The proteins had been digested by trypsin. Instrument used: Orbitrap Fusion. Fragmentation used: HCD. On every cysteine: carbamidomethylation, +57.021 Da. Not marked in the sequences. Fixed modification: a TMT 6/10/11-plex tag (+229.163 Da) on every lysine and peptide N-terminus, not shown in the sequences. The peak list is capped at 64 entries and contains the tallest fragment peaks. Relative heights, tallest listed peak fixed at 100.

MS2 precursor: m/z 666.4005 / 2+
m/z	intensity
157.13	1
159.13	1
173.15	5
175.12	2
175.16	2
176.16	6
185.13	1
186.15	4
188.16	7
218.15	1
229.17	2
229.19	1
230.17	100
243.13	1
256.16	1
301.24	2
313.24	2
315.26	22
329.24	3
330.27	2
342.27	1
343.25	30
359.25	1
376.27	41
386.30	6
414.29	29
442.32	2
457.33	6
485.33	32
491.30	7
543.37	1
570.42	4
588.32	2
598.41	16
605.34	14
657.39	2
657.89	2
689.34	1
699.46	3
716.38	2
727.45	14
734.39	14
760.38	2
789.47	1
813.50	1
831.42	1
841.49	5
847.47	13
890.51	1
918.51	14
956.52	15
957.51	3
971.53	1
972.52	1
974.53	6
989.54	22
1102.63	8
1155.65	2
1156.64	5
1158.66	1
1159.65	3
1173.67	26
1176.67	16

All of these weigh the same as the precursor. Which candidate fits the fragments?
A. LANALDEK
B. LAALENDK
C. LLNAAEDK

B - LAALENDK.

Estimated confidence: 99%
Matched peaks: AL-CO internal 157.13, AL internal 185.13, whole tag 230.17, LE internal 243.13, AAL internal 256.16, a1 315.26, b1 343.25, y1-NH3 359.25, y1 376.27, a2 386.30, b2 414.29, a3 457.33, b3 485.33, y2 491.30, a4 570.42, y3-NH3 588.32, b4 598.41, y3 605.34, precursor-H2O^2 657.39, precursor-NH3^2 657.89, a5 699.46, y4-H2O 716.38, b5 727.45, y4 734.39, a6 813.50, b6 841.49, y5 847.47, y6 918.51, b7 956.52, y7-H2O 971.53, y7-NH3 972.52, y7 989.54